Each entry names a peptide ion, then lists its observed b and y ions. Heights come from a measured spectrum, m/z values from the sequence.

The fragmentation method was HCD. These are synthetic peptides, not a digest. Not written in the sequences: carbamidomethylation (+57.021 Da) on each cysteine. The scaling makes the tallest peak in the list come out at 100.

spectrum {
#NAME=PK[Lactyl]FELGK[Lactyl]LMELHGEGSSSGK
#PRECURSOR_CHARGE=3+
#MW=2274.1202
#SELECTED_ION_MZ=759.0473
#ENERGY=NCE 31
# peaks
147.11:22% (y_1+), 204.13:25% (y_2+), 291.17:16% (y_3+), 298.18:100% (b_2+), 326.15:2% (y_7++), 372.70:1% (b_6++), 378.20:9% (y_4+), 423.19:33% (y_9++)
445.24:30% (b_3+), 465.23:8% (y_5+), 472.76:23% (b_7++), 479.73:7% (y_10++), 522.25:24% (y_6+), 529.30:16% (b_8++), 544.25:6% (y_11++), 574.29:44% (b_4+)
594.82:1% (b_9++), 609.77:21% (y_12++), 651.29:16% (y_7+), 666.32:14% (y_13++), 687.37:16% (b_5+), 708.32:74% (y_8+), 715.88:2% (b_11++), 744.39:13% (b_6+)
766.37:14% (y_14++), 784.41:6% (b_12++), 794.89:24% (y_15++), 812.92:1% (b_13++), 845.37:51% (y_9+), 851.43:30% (y_16++), 877.45:3% (b_14++), 905.96:1% (b_15++)
915.95:11% (y_17++), 944.51:31% (b_7+), 958.46:30% (y_10+), 989.48:40% (y_18++), 992.99:1% (b_17++), 1057.59:15% (b_8+), 1087.50:24% (y_11+), 1089.54:13% (y_19++)
1218.54:36% (y_12+), 1317.68:7% (b_10+), 1331.63:16% (y_13+), 1430.76:3% (b_11+), 1531.74:1% (y_14+), 1567.82:1% (b_12+), 1588.76:7% (y_15+), 1701.85:1% (y_16+)
}

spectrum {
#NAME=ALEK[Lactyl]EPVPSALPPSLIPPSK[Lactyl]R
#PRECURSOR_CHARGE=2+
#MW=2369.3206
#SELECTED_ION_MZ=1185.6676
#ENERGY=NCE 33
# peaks
175.12:24% (y_1+), 185.13:8% (b_2+), 314.17:8% (b_3+), 514.29:14% (b_4+), 559.32:6% (y_4+), 582.34:16% (y_10++), 643.33:19% (b_5+), 656.37:100% (y_5+)
839.45:8% (b_7+), 1066.63:9% (y_9+), 1163.68:90% (y_10+), 1276.76:7% (y_11+), 1531.88:70% (y_14+), 1728.01:31% (y_16+)
}

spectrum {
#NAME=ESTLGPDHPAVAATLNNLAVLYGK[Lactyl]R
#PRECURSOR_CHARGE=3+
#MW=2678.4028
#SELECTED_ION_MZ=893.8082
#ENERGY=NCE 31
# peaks
175.12:62% (y_1+), 432.26:78% (y_3+), 595.32:52% (y_4+), 674.33:22% (b_14++), 708.40:55% (y_5+), 807.47:100% (y_6+), 844.92:37% (b_17++), 878.51:76% (y_7+)
901.46:10% (b_18++), 991.59:49% (y_8+), 1104.53:30% (b_11+), 1105.64:12% (y_9+), 1175.57:8% (b_12+), 1219.68:19% (y_10+), 1460.74:15% (b_15+)
}

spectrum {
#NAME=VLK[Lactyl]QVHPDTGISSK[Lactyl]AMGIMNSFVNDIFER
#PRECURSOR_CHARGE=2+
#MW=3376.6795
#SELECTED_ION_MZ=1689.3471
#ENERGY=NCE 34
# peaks
175.12:32% (y_1+), 304.16:10% (y_2+), 413.28:77% (b_3+), 451.23:16% (y_3+), 541.33:59% (b_4+), 564.31:80% (y_4+), 640.40:46% (b_5+), 679.34:12% (y_5+)
777.46:100% (b_6+), 793.38:17% (y_6+), 892.45:9% (y_7+), 989.54:14% (b_8+), 1039.52:11% (y_8+), 1126.55:11% (y_9+), 1126.57:11% (b_20++), 1260.69:14% (b_11+)
1371.64:25% (y_11+), 1541.74:11% (y_13+), 1672.78:15% (y_14+)
}

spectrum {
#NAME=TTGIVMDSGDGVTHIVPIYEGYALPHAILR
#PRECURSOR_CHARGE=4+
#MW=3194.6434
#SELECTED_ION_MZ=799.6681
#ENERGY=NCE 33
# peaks
175.12:6% (y_1+), 203.10:11% (b_2+), 260.12:19% (b_3+), 288.20:3% (y_2+), 305.20:6% (y_5++), 353.72:27% (y_6++), 373.21:11% (b_4+), 401.29:4% (y_3+)
410.26:2% (y_7++), 472.28:3% (b_5+), 472.32:6% (y_4+), 527.31:3% (y_9++), 538.30:2% (y_14+++), 555.82:6% (y_10++), 609.38:7% (y_5+), 701.88:6% (y_12++)
706.44:100% (y_6+), 806.95:9% (y_14++), 819.52:25% (y_7+), 890.56:26% (y_8+), 1053.62:7% (y_9+), 1110.64:22% (y_10+), 1239.66:13% (y_23++), 1239.68:13% (y_11+)
1402.75:12% (y_12+), 1612.88:11% (y_14+)
}

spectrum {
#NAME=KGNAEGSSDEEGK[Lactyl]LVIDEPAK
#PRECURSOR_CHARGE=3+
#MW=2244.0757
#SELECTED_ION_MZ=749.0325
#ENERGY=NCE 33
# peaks
147.11:19% (y_1+), 186.12:4% (b_2+), 218.15:12% (y_2+), 315.20:95% (y_3+), 371.20:4% (b_4+), 444.25:29% (y_4+), 500.25:12% (b_5+), 557.27:5% (b_6+)
559.27:35% (y_5+), 644.30:8% (b_7+), 672.36:83% (y_6+), 681.29:16% (b_13++), 731.33:6% (b_8+), 771.42:100% (y_7+), 846.36:20% (b_9+), 884.51:67% (y_8+)
975.40:16% (b_10+), 1084.62:5% (y_9+), 1104.44:16% (b_11+), 1141.65:15% (y_10+), 1161.47:23% (b_12+), 1361.58:37% (b_13+), 1474.67:10% (b_14+)
}

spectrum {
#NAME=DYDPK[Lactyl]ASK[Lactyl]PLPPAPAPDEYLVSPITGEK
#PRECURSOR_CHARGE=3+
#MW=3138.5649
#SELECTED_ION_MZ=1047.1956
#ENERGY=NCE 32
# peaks
147.11:16% (y_1+), 276.16:2% (y_2+), 279.10:5% (b_2+), 333.18:10% (y_3+), 394.12:3% (b_3+), 525.24:8% (b_8++), 618.33:4% (y_11++), 630.31:1% (b_10++)
644.36:17% (y_6+), 678.84:5% (b_11++), 691.29:1% (b_5+), 727.36:7% (b_12++), 731.39:56% (y_7+), 762.33:12% (b_6+), 808.41:11% (y_15++), 830.46:16% (y_8+)
843.93:2% (y_16++), 892.46:8% (y_17++), 940.99:100% (y_18++), 943.55:12% (y_9+), 1049.48:25% (b_8+), 1106.61:23% (y_10+), 1189.63:3% (y_22++), 1235.65:3% (y_11+)
1432.72:2% (b_26++), 1447.73:1% (y_13+), 1518.77:2% (y_14+), 1615.82:11% (y_15+), 1880.96:5% (y_18+), 1904.93:3% (b_17+)
}

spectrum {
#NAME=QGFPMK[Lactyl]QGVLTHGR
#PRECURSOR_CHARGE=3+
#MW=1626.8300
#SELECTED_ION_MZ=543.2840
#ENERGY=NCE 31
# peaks
175.12:25% (y_1+), 185.10:15% (y_3++), 186.09:32% (b_2+), 232.14:23% (y_2+), 235.63:13% (y_4++), 292.17:11% (y_5++), 333.16:40% (b_3+), 341.70:10% (y_6++)
369.20:31% (y_3+), 370.21:15% (y_7++), 381.19:10% (b_6++), 434.24:3% (y_8++), 470.25:62% (y_4+), 473.73:4% (b_8++), 534.30:30% (y_9++), 583.33:90% (y_5+)
599.82:18% (y_10++), 648.35:100% (y_11++), 682.40:13% (y_6+), 721.88:5% (y_12++), 727.37:1% (b_13++), 739.42:81% (y_7+), 750.39:1% (y_13++), 761.37:5% (b_6+)
867.48:38% (y_8+), 889.42:2% (b_7+), 946.45:3% (b_8+), 1067.60:17% (y_9+), 1198.64:4% (y_10+), 1295.69:1% (y_11+)
}

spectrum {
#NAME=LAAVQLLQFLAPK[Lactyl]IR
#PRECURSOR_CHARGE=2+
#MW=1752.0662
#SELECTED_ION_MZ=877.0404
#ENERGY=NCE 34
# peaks
175.12:68% (y_1+), 256.17:69% (b_3+), 483.29:84% (b_5+), 585.37:100% (y_4+), 1044.62:74% (y_8+), 1157.70:89% (y_9+), 1270.79:80% (y_10+), 1398.85:86% (y_11+)
}

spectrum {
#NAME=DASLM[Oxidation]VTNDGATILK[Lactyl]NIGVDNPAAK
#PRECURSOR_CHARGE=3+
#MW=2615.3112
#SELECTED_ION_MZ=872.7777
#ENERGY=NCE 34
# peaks
147.11:18% (y_1+), 187.07:12% (b_2+), 218.15:16% (y_2+), 274.10:25% (b_3+), 386.24:30% (y_4+), 387.19:18% (b_4+), 500.28:22% (y_5+), 615.31:15% (y_6+)
771.40:100% (y_8+), 884.48:18% (y_9+), 998.53:44% (y_10+), 1198.64:29% (y_11+)
}

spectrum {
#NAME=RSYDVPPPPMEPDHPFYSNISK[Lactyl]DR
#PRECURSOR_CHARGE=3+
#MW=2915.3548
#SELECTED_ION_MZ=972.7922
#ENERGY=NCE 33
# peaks
175.12:21% (y_1+), 290.15:2% (y_2+), 311.15:2% (b_5++), 359.68:26% (b_6++), 407.20:5% (b_3+), 408.21:13% (b_7++), 456.73:8% (b_8++), 505.26:5% (b_9++)
522.23:54% (b_4+), 577.29:9% (y_4+), 621.30:63% (b_5+), 649.82:10% (y_10++), 690.38:3% (y_5+), 718.35:16% (b_6+), 804.42:5% (y_6+), 809.87:11% (b_14++)
815.40:13% (b_7+), 824.39:14% (y_13++), 858.40:3% (b_15++), 931.93:4% (b_16++), 954.43:3% (y_15++), 1002.96:2% (y_16++), 1051.49:12% (y_17++), 1054.52:22% (y_8+)
1100.01:12% (y_18++), 1114.00:3% (b_19++), 1140.55:10% (b_10+), 1148.54:13% (y_19++), 1198.07:3% (y_20++), 1201.58:21% (y_9+), 1269.59:36% (b_11+), 1298.64:100% (y_10+)
1371.63:3% (b_23++), 1435.70:14% (y_11+), 1481.67:33% (b_13+), 1618.73:8% (b_14+), 1647.78:10% (y_13+)
}

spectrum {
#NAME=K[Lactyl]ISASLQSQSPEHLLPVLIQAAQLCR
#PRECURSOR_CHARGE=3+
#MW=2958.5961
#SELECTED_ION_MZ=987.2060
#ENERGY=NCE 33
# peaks
175.12:37% (y_1+), 201.12:22% (b_3++), 314.21:100% (b_2+), 401.24:90% (b_3+), 472.28:24% (b_4+), 559.31:7% (b_5+), 789.91:14% (b_14++), 887.48:7% (b_8+)
1280.19:16% (y_23++), 1691.90:21% (b_15+)
}